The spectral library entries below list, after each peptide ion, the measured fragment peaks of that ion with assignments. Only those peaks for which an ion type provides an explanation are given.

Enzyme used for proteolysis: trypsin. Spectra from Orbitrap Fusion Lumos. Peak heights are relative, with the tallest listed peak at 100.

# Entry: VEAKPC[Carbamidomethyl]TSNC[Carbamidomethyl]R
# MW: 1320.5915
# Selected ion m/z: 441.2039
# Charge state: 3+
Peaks
> 102.055/2 = imm. E
> 175.119/4 = y1
> 200.139/4 = AK internal
> 201.123/11 = a2
> 229.118/3 = b2
> 230.095/2 = PC[Carbamidomethyl]-CO internal
> 258.090/4 = PC[Carbamidomethyl] internal
> 335.149/1 = y2
> 449.192/2 = y3
> 536.224/6 = y4
> 637.271/12 = y5
> 797.301/15 = y6
> 876.343/3 = y7-H2O
> 877.329/3 = y7-NH3
> 894.353/100 = y7
> 1005.426/1 = y8-NH3
> 1022.450/7 = y8
> 1093.485/3 = y9
> 1204.516/8 = y10-H2O
> 1222.528/3 = y10
$$$$
Posterior probability: 0.99